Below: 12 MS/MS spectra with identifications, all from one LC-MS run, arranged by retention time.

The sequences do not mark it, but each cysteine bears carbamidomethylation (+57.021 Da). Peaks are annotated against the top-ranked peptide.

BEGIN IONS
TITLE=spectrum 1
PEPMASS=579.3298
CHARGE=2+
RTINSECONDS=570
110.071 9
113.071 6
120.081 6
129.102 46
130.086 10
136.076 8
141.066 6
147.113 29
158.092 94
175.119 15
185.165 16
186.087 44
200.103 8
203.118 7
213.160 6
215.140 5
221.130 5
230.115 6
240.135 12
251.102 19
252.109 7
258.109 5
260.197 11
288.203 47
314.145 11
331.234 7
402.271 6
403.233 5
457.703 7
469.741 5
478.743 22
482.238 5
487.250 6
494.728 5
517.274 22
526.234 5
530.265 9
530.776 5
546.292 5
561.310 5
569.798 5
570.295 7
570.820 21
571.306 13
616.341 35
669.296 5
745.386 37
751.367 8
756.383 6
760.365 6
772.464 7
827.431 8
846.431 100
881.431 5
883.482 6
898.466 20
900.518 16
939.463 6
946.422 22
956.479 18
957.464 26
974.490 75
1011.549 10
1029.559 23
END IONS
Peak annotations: 147.113 = y(1), 260.197 = y(2), 331.234 = y(3), 402.271 = y(4), 772.464 = y(7), 900.518 = y(8), 1029.559 = y(9), 756.383 = b(6), 827.431 = b(7), 898.466 = b(8), 1011.549 = b(9), 129.102 = y(1)-H2O, 130.086 = y(1)-NH3, 883.482 = y(8)-NH3, 240.135 = b(2)-H2O, 881.431 = b(8)-NH3, 570.820 = precursor-NH3^2
Possible peptides: {"KEQEQLAALK": "confident"}
Precursor mass error: -0.1 ppm
Intensity explained: 24%
Protein: ATPase inhibitor, mitochondrial (atp5if1b, A0A8D3EAF8)
Organism: Scophthalmus maximus
Neutral mass: 1156.645 Da
Likely also present: LAQTQAELER (2+), giving 175.119 = y(1), 546.292 = y(4), 745.386 = y(6), 846.431 = y(7), 974.490 = y(8)

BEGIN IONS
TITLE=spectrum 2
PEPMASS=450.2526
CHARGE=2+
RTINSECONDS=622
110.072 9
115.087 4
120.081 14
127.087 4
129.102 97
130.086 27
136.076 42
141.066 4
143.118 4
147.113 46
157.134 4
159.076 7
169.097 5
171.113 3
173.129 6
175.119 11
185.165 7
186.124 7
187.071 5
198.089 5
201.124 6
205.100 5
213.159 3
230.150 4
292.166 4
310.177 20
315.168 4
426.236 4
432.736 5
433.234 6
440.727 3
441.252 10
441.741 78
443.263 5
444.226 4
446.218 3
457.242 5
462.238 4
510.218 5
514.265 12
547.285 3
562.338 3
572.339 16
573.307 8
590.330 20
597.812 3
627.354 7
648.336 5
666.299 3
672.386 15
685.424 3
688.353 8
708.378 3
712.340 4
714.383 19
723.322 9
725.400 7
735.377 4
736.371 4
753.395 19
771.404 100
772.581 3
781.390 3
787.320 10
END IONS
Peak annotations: 147.113 = y(1), 310.177 = y(2), 457.242 = y(3), 514.265 = y(4), 627.354 = y(5), 714.383 = y(6), 771.404 = y(7), 186.124 = b(2), 443.263 = b(5), 590.330 = b(6), 753.395 = b(7), 129.102 = y(1)-H2O, 130.086 = y(1)-NH3, 292.166 = y(2)-H2O, 169.097 = b(2)-NH3, 426.236 = b(5)-NH3, 573.307 = b(6)-NH3, 735.377 = b(7)-H2O, 736.371 = b(7)-NH3, 562.338 = a(6), 725.400 = a(7), 441.252 = precursor-H2O^2, 441.741 = precursor-NH3^2, 143.118 = internal LG-CO, 171.113 = internal LG, 173.129 = internal SL-CO, 201.124 = internal SL, 315.168 = internal GSLG, 120.081 = imm. F, 136.076 = imm. Y
Possible peptides: {"KGSLGFYK": "confident"}
Precursor mass error: -0.7 ppm
Intensity explained: 76%
Neutral mass: 898.491 Da

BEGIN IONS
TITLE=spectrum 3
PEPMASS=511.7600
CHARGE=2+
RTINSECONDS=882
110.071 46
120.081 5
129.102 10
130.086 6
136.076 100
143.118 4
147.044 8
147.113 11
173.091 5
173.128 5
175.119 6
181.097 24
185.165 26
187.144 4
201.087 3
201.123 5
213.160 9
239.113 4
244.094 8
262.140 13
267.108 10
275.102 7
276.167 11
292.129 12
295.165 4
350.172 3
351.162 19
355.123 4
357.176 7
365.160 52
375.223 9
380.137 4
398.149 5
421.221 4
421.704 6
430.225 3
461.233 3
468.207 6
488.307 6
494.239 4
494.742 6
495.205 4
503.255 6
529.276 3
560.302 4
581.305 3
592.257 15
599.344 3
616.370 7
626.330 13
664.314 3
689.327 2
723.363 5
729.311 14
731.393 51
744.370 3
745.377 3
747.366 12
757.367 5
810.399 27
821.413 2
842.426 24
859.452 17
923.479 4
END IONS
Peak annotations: 147.113 = y(1), 262.140 = y(2), 375.223 = y(3), 488.307 = y(4), 616.370 = y(5), 731.393 = y(6), 859.452 = y(7), 430.225 = y(7)^2, 292.129 = b(2), 129.102 = y(1)-H2O, 130.086 = y(1)-NH3, 599.344 = y(5)-NH3, 842.426 = y(7)-NH3, 421.221 = y(7)-H2O^2, 275.102 = b(2)-NH3, 357.176 = internal DQL, 136.076 = imm. Y
Possible peptides: {"YQDQLLDK": "confident"}
Precursor mass error: -2.5 ppm
Intensity explained: 40%
Neutral mass: 1021.505 Da

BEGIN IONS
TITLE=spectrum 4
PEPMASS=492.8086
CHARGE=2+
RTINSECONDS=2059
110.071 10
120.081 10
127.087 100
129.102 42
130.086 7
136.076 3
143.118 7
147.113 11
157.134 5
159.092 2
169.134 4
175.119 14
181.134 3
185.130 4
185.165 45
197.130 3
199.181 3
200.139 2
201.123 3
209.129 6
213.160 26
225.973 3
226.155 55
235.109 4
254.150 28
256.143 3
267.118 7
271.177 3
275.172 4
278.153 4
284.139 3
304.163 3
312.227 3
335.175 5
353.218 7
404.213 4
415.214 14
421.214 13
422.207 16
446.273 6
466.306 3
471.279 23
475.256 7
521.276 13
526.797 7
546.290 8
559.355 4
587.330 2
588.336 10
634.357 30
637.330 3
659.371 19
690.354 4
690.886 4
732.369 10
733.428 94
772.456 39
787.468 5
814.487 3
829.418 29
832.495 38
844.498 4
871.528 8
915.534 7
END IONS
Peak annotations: 147.113 = y(1), 275.172 = y(3), 404.213 = y(4), 475.256 = y(5), 588.336 = y(6), 659.371 = y(7), 772.456 = y(8), 871.528 = y(9), 213.160 = b(2), 129.102 = y(1)-H2O, 130.086 = y(1)-NH3, 200.139 = y(2)-H2O, 201.123 = y(2)-NH3, 185.165 = a(2)
Possible peptides: {"IVLAIAEGAK": "confident"}
Precursor mass error: +1.1 ppm
Intensity explained: 26%
Neutral mass: 983.603 Da

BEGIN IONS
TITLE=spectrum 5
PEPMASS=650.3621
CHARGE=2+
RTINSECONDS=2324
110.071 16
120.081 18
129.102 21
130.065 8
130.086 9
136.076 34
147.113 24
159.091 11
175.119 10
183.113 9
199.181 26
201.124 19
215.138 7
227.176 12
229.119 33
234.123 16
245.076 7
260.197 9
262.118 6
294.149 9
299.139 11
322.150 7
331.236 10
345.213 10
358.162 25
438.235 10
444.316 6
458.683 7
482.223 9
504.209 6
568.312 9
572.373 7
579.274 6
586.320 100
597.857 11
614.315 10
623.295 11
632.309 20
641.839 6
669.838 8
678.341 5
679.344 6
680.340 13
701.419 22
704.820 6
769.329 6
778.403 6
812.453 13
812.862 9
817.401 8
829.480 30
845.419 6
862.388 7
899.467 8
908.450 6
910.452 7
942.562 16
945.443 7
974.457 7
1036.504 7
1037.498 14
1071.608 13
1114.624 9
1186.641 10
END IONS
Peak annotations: 147.113 = y(1), 260.197 = y(2), 331.236 = y(3), 444.316 = y(4), 572.373 = y(5), 701.419 = y(6), 829.480 = y(7), 942.562 = y(8), 1071.608 = y(9), 1186.641 = y(10), 229.119 = b(2), 358.162 = b(3), 129.102 = y(1)-H2O, 130.086 = y(1)-NH3, 812.453 = y(7)-NH3, 201.124 = a(2)
Possible peptides: {"LDELQEQLALK": "confident"}
Precursor mass error: +1.1 ppm
Intensity explained: 32%
Neutral mass: 1298.710 Da

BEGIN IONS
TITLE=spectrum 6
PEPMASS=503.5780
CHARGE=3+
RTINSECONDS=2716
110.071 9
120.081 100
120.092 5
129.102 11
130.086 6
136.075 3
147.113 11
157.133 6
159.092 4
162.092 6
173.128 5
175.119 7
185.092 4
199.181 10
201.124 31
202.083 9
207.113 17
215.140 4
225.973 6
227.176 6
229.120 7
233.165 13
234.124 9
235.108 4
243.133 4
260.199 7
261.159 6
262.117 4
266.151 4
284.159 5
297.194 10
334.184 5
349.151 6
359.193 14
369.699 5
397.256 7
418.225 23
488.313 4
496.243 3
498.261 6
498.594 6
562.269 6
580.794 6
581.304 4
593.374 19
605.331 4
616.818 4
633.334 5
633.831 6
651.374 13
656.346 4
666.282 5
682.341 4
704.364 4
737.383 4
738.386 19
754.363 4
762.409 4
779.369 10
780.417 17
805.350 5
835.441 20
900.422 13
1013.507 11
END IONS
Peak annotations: 147.113 = y(1), 359.193 = y(3), 900.422 = y(7), 1013.507 = y(8), 580.794 = y(9)^2, 235.108 = b(2), 349.151 = b(3), 129.102 = y(1)-H2O, 130.086 = y(1)-NH3, 207.113 = a(2), 110.071 = imm. H, 120.081 = imm. F
Possible peptides: {"FSNFLEQFHPDK": "confident"}
Precursor mass error: +1.7 ppm
Intensity explained: 34%
Neutral mass: 1507.712 Da

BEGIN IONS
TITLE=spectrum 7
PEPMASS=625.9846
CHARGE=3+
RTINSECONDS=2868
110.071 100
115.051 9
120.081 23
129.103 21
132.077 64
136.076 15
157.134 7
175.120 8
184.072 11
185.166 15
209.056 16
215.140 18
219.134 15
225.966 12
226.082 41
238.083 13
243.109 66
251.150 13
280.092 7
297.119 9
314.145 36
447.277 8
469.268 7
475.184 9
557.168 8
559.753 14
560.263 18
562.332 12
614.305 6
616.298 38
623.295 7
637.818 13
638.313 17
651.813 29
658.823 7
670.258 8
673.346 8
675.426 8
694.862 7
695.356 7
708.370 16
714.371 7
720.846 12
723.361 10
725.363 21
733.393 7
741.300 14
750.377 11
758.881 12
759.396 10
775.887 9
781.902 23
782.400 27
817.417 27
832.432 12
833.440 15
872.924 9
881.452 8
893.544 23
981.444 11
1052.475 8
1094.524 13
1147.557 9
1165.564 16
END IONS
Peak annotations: 219.134 = y(2), 893.544 = y(8), 447.277 = y(8)^2, 725.363 = y(13)^2, 781.902 = y(14)^2, 817.417 = y(15)^2, 881.452 = y(16)^2, 243.109 = b(2), 314.145 = b(3), 226.082 = b(2)-NH3, 297.119 = b(3)-NH3, 562.332 = internal PITLH, 110.071 = imm. H, 782.400 = y(14)^2 isotope
Possible peptides: {"NQALGSDHCPITLHITV": "fairly confident"}
Precursor mass error: +0.6 ppm
Intensity explained: 38%
Neutral mass: 1874.932 Da

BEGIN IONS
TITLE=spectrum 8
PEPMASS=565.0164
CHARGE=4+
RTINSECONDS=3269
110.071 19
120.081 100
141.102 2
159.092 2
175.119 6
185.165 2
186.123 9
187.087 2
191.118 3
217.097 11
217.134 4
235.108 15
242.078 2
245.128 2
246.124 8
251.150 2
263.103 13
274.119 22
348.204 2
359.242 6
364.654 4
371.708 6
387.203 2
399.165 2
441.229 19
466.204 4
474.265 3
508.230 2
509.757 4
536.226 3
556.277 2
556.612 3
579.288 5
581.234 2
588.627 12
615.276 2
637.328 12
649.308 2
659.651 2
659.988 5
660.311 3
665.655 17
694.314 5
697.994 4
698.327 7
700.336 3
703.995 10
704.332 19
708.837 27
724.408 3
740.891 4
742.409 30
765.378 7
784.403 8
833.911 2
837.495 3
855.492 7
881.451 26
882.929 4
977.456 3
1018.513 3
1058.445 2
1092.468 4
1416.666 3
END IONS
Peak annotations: 175.119 = y(1), 359.242 = y(3), 474.265 = y(4), 637.328 = y(5), 784.403 = y(6), 881.451 = y(7), 441.229 = y(7)^2, 1018.513 = y(8), 509.757 = y(8)^2, 660.311 = y(10)^2, 1416.666 = y(11), 708.837 = y(11)^2, 765.378 = y(12)^2, 833.911 = y(13)^2, 556.277 = y(13)^3, 588.627 = y(14)^3, 665.655 = y(17)^3, 703.995 = y(18)^3, 263.103 = b(2), 364.654 = b(7)^2, 235.108 = a(2), 217.134 = internal PF-CO, 245.128 = internal PF, 251.150 = internal HL, 348.204 = internal PHL, 399.165 = internal PWD, 536.226 = internal PWDH, 110.071 = imm. H, 120.081 = imm. F, 159.092 = imm. W, 556.612 = y(13)^3 isotope, 704.332 = y(18)^3 isotope
Possible peptides: {"FDSGSPHLPWDHPFYDIAR": "confident"}
Precursor mass error: -1.0 ppm
Intensity explained: 67%
Neutral mass: 2256.036 Da

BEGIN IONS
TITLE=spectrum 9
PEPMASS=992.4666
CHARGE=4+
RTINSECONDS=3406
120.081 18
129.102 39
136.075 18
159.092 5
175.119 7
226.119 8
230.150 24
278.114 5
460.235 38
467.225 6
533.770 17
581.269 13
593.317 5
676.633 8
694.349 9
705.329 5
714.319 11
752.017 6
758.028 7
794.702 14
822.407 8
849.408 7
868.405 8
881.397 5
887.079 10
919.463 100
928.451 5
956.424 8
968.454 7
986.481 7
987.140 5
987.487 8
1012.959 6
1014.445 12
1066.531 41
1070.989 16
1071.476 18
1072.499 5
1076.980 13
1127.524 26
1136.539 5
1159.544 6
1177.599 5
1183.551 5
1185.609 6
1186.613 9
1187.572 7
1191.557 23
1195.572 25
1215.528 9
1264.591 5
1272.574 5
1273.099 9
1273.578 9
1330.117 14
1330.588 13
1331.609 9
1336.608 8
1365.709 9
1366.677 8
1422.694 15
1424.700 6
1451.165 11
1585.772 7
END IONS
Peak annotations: 175.119 = y(1), 467.225 = y(3), 581.269 = y(4), 694.349 = y(5), 822.407 = y(6), 919.463 = y(7), 460.235 = y(7)^2, 1066.531 = y(8), 533.770 = y(8)^2, 1195.572 = y(9), 1422.694 = y(12), 1585.772 = y(13), 230.150 = b(2), 1014.445 = b(17)^2, 676.633 = b(17)^3, 1070.989 = b(18)^2, 714.319 = b(18)^3, 1127.524 = b(19)^2, 752.017 = b(19)^3, 1191.557 = b(20)^2, 794.702 = b(20)^3, 1273.099 = b(21)^2, 1330.117 = b(23)^2, 887.079 = b(23)^3, 1451.165 = b(25)^2, 1272.574 = b(11)-NH3, 1264.591 = b(21)-NH3^2, 226.119 = internal PQ, 278.114 = internal NY, 120.081 = imm. F, 136.075 = imm. Y
Possible peptides: {"TKPGEVYM[+15.9949]THEELHDDELLQYGGLEFPQINYER": "fairly confident"}
Precursor mass error: -1.1 ppm
Intensity explained: 66%
Neutral mass: 3965.837 Da

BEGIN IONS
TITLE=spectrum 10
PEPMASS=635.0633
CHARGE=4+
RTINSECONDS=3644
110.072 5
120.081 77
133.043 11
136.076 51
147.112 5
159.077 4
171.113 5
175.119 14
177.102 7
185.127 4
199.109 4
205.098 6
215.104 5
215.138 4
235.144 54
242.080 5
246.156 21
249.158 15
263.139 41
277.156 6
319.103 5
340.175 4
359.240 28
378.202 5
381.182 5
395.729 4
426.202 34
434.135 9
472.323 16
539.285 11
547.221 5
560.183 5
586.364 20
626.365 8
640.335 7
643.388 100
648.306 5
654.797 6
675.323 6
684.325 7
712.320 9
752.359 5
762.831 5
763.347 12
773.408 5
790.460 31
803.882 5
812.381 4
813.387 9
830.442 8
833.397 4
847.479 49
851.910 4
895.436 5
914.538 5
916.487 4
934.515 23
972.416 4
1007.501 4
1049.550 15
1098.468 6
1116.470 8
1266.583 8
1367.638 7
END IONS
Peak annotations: 147.112 = y(1), 773.408 = y(7), 1007.501 = y(9), 654.797 = y(12)^2, 712.320 = y(13)^2, 762.831 = y(14)^2, 812.381 = y(15)^2, 813.387 = y(23)^3, 215.104 = b(2), 378.202 = y(7)-H2O^2, 110.072 = imm. H
Possible peptides: {"VDALVITMAVTDGDEPHSPAWNAK": "fairly confident"}
Precursor mass error: -1.1 ppm
Intensity explained: 7%
Neutral mass: 2536.224 Da
Likely also present: YVYITGCDSGFGNLLAR (3+), giving 175.119 = y(1), 246.156 = y(2), 263.139 = b(2), 359.240 = y(3), 426.202 = b(3), 472.323 = y(4), 539.285 = b(4), 586.364 = y(5), 640.335 = b(5), 643.388 = y(6), 790.460 = y(7), 847.479 = y(8), 972.416 = b(8), 1116.470 = b(10), 1266.583 = y(12), 1367.638 = y(13)

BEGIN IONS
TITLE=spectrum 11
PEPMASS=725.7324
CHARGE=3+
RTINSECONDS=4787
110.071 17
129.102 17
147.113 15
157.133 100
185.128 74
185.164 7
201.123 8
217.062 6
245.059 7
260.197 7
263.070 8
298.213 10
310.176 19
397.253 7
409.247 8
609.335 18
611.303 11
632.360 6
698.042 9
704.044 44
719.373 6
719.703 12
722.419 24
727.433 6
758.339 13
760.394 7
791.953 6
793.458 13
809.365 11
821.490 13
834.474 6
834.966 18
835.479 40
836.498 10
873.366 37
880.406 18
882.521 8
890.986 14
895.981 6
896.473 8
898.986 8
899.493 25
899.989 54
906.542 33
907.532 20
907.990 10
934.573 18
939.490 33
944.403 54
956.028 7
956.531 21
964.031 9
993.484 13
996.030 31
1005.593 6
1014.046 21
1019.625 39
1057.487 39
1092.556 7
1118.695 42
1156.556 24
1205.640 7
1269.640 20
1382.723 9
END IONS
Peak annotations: 147.113 = y(1), 310.176 = y(2), 409.247 = y(3), 611.303 = y(5), 758.339 = y(6), 873.366 = y(7), 944.403 = y(8), 1057.487 = y(9), 1156.556 = y(10), 1269.640 = y(11), 1382.723 = y(12), 760.394 = y(13)^2, 939.490 = y(17)^2, 996.030 = y(18)^2, 185.128 = b(2), 298.213 = b(3), 793.458 = b(8), 906.542 = b(9), 1019.625 = b(10), 1118.695 = b(11), 129.102 = y(1)-H2O, 809.365 = y(7)-CH4SO, 880.406 = y(8)-CH4SO, 993.484 = y(9)-CH4SO, 1092.556 = y(10)-CH4SO, 1205.640 = y(11)-CH4SO, 964.031 = y(18)-CH4SO^2, 157.133 = a(2), 201.123 = internal LS, 263.070 = internal DM[+15.9949], 110.071 = imm. H
Possible peptides: {"ALLSAVTHLLVLADM[+15.9949]SDVYK": "confident"}
Precursor mass error: +4.4 ppm
Intensity explained: 61%
Neutral mass: 2174.175 Da

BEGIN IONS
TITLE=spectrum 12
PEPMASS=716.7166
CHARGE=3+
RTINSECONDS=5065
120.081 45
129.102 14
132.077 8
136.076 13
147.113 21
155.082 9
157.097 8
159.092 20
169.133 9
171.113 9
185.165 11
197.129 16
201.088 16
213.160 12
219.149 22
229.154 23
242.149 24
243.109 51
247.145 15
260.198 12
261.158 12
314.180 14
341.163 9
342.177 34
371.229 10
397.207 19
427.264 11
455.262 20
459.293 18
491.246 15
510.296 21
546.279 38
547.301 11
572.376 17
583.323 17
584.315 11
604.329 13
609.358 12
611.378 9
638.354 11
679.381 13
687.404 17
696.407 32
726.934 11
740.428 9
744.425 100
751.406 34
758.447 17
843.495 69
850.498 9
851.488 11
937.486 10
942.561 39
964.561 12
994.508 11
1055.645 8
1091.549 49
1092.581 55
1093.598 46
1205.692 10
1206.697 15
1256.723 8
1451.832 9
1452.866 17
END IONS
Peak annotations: 147.113 = y(1), 261.158 = y(2), 491.246 = y(4), 604.329 = y(5), 751.406 = y(6), 937.486 = y(7), 994.508 = y(8), 1091.549 = y(9), 546.279 = y(9)^2, 247.145 = b(2), 758.447 = b(7), 129.102 = y(1)-H2O, 740.428 = b(7)-H2O, 219.149 = a(2), 341.163 = internal PGW, 397.207 = internal VAEP, 120.081 = imm. F, 159.092 = imm. W
Possible peptides: {"FVSPLTLVAEPGWFITENK": "confident"}
Precursor mass error: -1.1 ppm
Intensity explained: 29%
Protein: glycerophosphocholine cholinephosphodiesterase (enpp6, A0A8D3CTX0)
Organism: Scophthalmus maximus
Neutral mass: 2147.128 Da

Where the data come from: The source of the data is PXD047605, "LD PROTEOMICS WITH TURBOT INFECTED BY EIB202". Species: Scophthalmus maximus. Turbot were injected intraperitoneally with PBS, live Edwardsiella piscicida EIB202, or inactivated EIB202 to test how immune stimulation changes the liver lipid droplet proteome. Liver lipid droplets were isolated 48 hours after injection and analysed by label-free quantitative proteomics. The sample: material: liver lipid droplets; time: 48 hours post-injection; treatment: PBS injection (control). Protease used: trypsin. Precursors were fragmented using HCD; instrument: Q Exactive HF.